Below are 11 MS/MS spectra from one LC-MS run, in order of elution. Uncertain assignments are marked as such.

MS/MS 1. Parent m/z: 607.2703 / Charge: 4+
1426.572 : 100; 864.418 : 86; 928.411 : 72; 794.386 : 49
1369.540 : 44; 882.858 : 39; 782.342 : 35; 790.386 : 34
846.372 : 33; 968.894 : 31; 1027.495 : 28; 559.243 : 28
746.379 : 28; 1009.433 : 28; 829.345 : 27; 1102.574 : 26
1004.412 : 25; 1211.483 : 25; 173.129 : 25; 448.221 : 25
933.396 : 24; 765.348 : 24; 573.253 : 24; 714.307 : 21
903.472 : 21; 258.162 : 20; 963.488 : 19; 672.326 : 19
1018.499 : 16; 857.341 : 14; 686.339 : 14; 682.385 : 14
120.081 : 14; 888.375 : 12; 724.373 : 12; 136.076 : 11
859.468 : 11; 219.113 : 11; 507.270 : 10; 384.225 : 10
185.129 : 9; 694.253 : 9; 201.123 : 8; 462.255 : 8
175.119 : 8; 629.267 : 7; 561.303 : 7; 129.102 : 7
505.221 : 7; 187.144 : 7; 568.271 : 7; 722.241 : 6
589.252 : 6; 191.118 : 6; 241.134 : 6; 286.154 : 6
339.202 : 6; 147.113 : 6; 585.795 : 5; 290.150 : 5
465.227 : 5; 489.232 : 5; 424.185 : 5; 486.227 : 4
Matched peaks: 175.119 = y1; 559.243 = y4; 672.326 = y5; 846.372 = y6; 1009.433 = y7; 505.221 = y7++; 1211.483 = y9; 1369.540 = y11; 1426.572 = y12; 882.858 = y16++; 933.396 = y17++; 968.894 = y18++; 1004.412 = y19++; 201.123 = b2; 561.303 = b6; 829.345 = y6-NH3; 173.129 = a2; 290.150 = internal FAA; 120.081 = imm F; 136.076 = imm Y
Possible sequences:
1) SIFAAATGGSHGSASDYC(pam)LSHC(cam)R (high, 90%)

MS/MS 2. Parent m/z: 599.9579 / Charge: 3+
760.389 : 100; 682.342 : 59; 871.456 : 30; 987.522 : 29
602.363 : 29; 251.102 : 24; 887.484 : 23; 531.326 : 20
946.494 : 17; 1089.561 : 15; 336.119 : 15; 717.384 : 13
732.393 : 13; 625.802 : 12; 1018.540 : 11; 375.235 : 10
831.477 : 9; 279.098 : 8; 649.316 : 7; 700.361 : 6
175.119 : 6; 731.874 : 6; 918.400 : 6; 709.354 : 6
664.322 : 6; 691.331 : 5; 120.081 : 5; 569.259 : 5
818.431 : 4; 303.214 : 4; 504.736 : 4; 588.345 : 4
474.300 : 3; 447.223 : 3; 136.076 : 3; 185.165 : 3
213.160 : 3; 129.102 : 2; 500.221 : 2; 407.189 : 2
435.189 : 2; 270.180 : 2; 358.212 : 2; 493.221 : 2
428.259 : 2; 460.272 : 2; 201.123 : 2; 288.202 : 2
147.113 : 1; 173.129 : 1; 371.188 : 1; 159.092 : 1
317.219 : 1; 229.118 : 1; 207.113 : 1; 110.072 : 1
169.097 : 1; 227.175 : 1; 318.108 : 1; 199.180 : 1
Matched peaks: 175.119 = y1; 288.202 = y2; 375.235 = y3; 474.300 = y4; 531.326 = y5; 602.363 = y6; 717.384 = y7; 871.456 = y9; 504.736 = y10++; 569.259 = y11++; 625.802 = y12++; 682.342 = y13++; 731.874 = y14++; 760.389 = y15++; 279.098 = b2; 336.119 = b3; 435.189 = b4; 358.212 = y3-NH3; 700.361 = y7-NH3; 318.108 = b3-H2O; 251.102 = a2; 407.189 = a4; 173.129 = internal SL-CO; 185.165 = internal VL-CO; 199.180 = internal LI-CO; 201.123 = internal SL; 213.160 = internal VL; 227.175 = internal LI; 270.180 = internal GVL; 136.076 = imm Y
Possible sequences:
1) DYGVLIEDGPDAGVSLR with a sodium ion in place of a proton (+21.982 Da) (unlocalised) (high, 90%)

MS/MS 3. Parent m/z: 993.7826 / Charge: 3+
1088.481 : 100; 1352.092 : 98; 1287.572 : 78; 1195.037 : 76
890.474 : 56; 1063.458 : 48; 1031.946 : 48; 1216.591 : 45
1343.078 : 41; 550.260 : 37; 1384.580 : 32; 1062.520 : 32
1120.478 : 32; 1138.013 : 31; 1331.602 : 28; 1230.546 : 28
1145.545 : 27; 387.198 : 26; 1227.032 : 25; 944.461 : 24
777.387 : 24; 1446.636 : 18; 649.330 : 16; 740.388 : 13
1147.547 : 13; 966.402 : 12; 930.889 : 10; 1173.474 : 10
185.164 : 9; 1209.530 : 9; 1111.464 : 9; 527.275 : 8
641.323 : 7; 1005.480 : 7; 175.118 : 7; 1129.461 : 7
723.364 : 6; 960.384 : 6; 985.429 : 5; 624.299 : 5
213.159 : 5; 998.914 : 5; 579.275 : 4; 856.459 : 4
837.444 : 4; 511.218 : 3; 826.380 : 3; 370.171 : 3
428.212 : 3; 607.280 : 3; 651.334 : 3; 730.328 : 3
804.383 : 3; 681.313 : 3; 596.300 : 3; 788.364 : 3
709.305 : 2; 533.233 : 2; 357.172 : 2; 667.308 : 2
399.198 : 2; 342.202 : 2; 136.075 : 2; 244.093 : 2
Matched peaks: 175.118 = y1; 387.198 = y3; 550.260 = y4; 649.330 = y5; 777.387 = y6; 890.474 = y7; 1062.520 = y9; 1120.478 = y19++; 1227.032 = y21++; 213.159 = b2; 342.202 = b3; 527.275 = b5; 641.323 = b6; 740.388 = b7; 370.171 = y3-NH3; 533.233 = y4-NH3; 1111.464 = y19-H2O++; 624.299 = b6-NH3; 723.364 = b7-NH3; 185.164 = a2; 399.198 = internal NANV; 428.212 = internal IENA; 136.075 = imm Y
Possible sequences:
1) VIENANVIMATYQDDAMGDIQVYPDR plus a potassium ion in place of a proton (+37.956 Da), site not determined (high, 90%)

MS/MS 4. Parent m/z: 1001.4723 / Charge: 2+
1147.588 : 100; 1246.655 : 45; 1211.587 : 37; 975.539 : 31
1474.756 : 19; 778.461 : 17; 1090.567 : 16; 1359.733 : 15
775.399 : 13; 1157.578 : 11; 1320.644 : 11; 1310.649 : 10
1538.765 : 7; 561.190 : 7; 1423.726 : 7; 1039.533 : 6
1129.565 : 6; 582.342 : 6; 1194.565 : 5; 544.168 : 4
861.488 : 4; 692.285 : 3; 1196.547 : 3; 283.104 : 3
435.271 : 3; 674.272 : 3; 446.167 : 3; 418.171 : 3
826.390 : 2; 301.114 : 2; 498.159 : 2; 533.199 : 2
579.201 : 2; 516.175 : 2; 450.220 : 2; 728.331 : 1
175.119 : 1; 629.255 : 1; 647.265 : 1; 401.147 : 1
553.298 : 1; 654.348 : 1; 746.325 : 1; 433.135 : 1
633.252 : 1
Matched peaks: 175.119 = y1; 435.271 = y3; 582.342 = y4; 778.461 = y6; 1039.533 = y8; 1211.587 = y10; 1310.649 = y11; 1423.726 = y12; 1538.765 = y13; 301.114 = b3; 579.201 = b5; 692.285 = b6; 975.539 = y8-CH4SO; 1090.567 = y9-CH4SO; 1147.588 = y10-CH4SO; 1194.565 = y10-NH3; 1246.655 = y11-CH4SO; 1359.733 = y12-CH4SO; 283.104 = b3-H2O; 446.167 = b4-H2O; 561.190 = b5-H2O; 674.272 = b6-H2O
Possible sequences:
1) EGNYDLVGN(deam)NM(ox)PVFFIR (high, 90%)
2) EGNYDLVGNN(deam)M(ox)PVFFIR (very low, 5%)

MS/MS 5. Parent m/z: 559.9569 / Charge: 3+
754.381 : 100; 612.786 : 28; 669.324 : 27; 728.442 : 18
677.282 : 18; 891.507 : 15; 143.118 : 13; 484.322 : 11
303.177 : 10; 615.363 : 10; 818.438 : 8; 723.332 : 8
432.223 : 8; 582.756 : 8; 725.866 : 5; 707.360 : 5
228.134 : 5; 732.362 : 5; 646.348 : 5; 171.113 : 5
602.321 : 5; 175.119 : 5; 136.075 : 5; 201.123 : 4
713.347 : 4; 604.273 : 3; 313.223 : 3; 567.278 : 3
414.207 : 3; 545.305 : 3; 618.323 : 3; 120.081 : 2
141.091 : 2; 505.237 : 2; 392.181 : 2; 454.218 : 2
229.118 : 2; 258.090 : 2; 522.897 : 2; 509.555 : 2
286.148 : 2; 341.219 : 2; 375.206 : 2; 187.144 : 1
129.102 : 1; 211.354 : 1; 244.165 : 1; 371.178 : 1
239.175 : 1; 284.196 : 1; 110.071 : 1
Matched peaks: 175.119 = y1; 303.177 = y2; 432.223 = y3; 545.305 = y4; 646.348 = y5; 612.786 = y10++; 669.324 = y11++; 725.866 = y12++; 754.381 = y13++; 171.113 = b2; 228.134 = b3; 341.219 = b4; 286.148 = y2-NH3; 414.207 = y3-H2O; 604.273 = y10-NH3++; 143.118 = a2; 313.223 = a4; 258.090 = internal PC(cam); 284.196 = internal LGI; 371.178 = internal IPC(cam)
Possible sequences:
1) GLGIIPC(cam)IGETLEQR and a sodium ion in place of a proton (+21.982 Da), position not fixed by the fragments (high, 90%)

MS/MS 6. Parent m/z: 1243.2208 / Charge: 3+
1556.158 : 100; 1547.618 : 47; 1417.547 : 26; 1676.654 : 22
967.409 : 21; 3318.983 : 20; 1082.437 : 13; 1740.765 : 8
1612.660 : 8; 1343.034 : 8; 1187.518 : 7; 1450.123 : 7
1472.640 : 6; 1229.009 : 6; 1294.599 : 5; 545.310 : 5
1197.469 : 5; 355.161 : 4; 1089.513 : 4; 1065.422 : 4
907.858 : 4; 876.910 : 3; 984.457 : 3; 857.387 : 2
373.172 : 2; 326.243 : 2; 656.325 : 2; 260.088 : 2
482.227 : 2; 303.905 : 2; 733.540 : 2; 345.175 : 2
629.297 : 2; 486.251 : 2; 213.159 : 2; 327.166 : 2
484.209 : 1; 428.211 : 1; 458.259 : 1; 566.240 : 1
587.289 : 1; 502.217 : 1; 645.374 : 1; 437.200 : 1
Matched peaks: 437.200 = y3; 566.240 = y4; 967.409 = y8; 484.209 = y8++; 1082.437 = y9; 1197.469 = y10; 1417.547 = y12; 1676.654 = y14; 1450.123 = y25++; 1556.158 = y27++; 260.088 = b3; 373.172 = b4; 486.251 = b5; 1089.513 = b20++; 1065.422 = y9-NH3; 355.161 = b4-H2O; 345.175 = a4; 458.259 = a5; 428.211 = internal PDSK; 656.325 = internal PDSKLD
Possible sequences:
1) N(deam)GSIIEPDSKLDWAANLSHQMGYDDAGC(cam)IEMMR isolated at M+2 (high, 90%)

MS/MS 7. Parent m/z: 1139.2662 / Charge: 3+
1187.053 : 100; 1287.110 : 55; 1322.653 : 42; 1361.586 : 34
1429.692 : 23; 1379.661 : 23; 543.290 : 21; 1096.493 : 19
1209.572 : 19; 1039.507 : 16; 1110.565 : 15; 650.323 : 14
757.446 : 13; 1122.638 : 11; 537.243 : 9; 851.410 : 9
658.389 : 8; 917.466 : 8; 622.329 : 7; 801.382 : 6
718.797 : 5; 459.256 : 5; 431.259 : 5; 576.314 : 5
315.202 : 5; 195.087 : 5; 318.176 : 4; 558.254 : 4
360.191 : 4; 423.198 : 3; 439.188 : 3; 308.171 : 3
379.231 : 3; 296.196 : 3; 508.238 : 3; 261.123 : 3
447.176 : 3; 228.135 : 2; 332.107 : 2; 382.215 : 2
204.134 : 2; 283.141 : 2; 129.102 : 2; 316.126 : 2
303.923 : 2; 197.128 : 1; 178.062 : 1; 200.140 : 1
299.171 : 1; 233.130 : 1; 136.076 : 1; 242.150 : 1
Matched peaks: 204.134 = y2; 318.176 = y3; 431.259 = y4; 658.389 = y6; 757.446 = y7; 379.231 = y7++; 195.087 = b2; 308.171 = b3; 423.198 = b4; 537.243 = b5; 650.323 = b6; 851.410 = b8; 1096.493 = b10; 1209.572 = b11; 1322.653 = b12; 1379.661 = b13; 129.102 = y1-H2O; 622.329 = a6; 242.150 = internal IGA; 283.141 = internal PNA; 299.171 = internal AIN; 316.126 = internal SNN
Possible sequences:
1) GHLDNISNNMLIGAINIDNEKPNAVVNLLNGK isolated at M+1 (moderate, 80%)

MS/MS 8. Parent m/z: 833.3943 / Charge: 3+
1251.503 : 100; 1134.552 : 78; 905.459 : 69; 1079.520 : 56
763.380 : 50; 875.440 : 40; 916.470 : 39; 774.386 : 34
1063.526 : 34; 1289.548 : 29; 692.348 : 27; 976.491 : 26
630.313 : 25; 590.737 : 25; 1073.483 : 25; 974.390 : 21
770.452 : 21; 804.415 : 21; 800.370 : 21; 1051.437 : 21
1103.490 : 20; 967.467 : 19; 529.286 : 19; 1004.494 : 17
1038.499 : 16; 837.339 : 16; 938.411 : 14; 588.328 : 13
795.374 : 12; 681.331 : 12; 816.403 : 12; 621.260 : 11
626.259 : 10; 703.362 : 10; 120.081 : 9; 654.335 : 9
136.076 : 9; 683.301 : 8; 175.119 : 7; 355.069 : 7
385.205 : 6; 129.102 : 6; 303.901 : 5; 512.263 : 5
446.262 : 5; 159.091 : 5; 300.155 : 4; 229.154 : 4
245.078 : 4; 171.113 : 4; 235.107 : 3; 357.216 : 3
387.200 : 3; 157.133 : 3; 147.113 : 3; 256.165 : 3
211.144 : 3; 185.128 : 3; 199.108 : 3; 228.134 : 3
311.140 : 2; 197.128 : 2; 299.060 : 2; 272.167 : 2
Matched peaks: 175.119 = y1; 529.286 = y4; 692.348 = y5; 763.380 = y6; 905.459 = y8; 976.491 = y9; 1063.526 = y10; 1134.552 = y11; 621.260 = b6; 311.140 = b6++; 837.339 = b8; 1051.437 = b10; 590.737 = b11++; 1251.503 = b12; 626.259 = b12++; 512.263 = y4-NH3; 157.133 = internal AI-CO; 185.128 = internal AI; 235.107 = internal AY; 245.078 = internal DE; 256.165 = internal AIA; 385.205 = internal EAIA; 136.076 = imm Y; 159.091 = imm W
Possible sequences:
1) APH(ox)SPDSEVDEAIASAAAAYPAWR (very low, 25%)
2) AP(ox)HSPDSEVDEAIASAAAAYPAWR (very low, 25%)
3) APHSP(ox)DSEVDEAIASAAAAYPAWR (very low, 25%)

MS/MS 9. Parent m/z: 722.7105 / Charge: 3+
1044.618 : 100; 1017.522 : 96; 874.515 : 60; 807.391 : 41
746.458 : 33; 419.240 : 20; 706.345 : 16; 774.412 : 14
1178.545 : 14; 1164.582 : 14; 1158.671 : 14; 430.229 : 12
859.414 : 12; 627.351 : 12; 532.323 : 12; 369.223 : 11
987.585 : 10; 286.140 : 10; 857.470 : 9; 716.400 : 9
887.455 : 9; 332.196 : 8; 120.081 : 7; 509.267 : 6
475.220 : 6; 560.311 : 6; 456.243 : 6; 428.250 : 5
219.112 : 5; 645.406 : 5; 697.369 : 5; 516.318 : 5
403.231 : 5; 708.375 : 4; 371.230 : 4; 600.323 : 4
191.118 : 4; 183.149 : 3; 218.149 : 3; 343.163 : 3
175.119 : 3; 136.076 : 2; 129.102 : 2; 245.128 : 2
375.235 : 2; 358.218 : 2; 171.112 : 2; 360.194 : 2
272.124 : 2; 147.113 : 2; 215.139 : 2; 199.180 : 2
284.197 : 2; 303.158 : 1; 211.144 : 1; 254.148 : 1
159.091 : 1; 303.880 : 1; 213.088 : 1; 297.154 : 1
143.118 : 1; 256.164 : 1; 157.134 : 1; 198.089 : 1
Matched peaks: 147.113 = y1; 218.149 = y2; 430.229 = y4; 706.345 = y6; 807.391 = y7; 1017.522 = y9; 509.267 = y9++; 219.112 = b2; 332.196 = b3; 403.231 = b4; 516.318 = b5; 716.400 = b7; 129.102 = y1-H2O; 191.118 = a2; 256.164 = internal ALA; 272.124 = internal AEA; 475.220 = internal PITM(diox); 120.081 = imm F
Possible sequences:
1) AFLALAEASQFPITM(diox)LPDAK (high, 90%)

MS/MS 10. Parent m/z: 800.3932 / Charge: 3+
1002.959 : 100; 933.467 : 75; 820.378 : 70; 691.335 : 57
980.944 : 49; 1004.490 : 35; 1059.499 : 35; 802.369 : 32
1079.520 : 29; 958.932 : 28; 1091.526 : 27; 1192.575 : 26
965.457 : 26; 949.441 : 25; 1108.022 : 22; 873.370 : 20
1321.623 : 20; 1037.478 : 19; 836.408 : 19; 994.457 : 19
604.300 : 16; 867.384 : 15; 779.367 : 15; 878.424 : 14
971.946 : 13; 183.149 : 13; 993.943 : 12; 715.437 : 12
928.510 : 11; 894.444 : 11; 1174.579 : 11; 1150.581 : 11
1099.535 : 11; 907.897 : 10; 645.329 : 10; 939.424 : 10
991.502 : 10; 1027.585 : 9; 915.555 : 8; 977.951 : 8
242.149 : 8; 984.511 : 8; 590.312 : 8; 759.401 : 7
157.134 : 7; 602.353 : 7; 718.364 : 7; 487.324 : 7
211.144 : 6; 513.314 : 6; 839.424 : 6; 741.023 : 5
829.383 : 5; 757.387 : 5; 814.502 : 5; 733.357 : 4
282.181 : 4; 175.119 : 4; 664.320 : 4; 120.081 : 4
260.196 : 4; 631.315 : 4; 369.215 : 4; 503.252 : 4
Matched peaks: 260.196 = y2; 836.408 = y7; 965.457 = y8; 867.384 = y16++; 1002.959 = y19++; 1059.499 = y20++; 1108.022 = y21++; 282.181 = b3; 1321.623 = b14; 993.943 = y19-H2O++; 994.457 = y19-NH3++; 157.134 = a2; 369.215 = internal PLGT
Possible sequences:
1) ALPLGTLSASETAALENMTTELK plus a calcium ion in place of two protons (+37.947 Da), site not determined (very low, 30%)

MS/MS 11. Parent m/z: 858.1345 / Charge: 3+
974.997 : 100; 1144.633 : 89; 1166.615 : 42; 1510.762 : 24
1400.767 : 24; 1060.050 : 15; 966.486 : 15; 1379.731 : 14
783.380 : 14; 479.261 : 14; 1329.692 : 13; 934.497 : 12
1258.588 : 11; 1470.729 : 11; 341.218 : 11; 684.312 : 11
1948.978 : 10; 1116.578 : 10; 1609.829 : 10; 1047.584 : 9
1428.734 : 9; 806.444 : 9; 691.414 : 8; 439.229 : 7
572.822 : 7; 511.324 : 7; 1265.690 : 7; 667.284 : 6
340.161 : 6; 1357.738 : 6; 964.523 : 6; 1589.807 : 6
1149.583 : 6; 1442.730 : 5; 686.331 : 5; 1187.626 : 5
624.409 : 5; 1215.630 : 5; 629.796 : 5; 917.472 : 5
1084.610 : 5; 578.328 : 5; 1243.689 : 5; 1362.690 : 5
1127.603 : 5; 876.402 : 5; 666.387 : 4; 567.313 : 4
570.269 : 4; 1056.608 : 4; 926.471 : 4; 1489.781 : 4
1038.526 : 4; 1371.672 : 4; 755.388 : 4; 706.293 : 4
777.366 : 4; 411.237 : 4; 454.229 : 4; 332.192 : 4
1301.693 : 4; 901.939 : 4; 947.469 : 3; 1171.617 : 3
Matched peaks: -
Possible sequences: no peptide assigned

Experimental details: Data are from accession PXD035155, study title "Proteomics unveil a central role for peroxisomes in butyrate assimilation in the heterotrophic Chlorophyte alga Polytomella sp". Species of origin: Polytomella sp. SAG 198.80. The study asks which metabolic pathways let the non-photosynthetic green alga Polytomella sp. assimilate butyrate, a volatile fatty acid found in dark fermentation effluents. Cells were grown on acetate or butyrate at 1 gC/L, sampled in exponential phase and compared by label-free quantitative proteomics, with three biological replicates per carbon source. Sample details: strain: SAG 198.80; material: cells; medium: HBP medium with butyrate (1 gC/L); time: exponential growth phase. Cleavage enzyme: trypsin. The instrument was Q Exactive HF.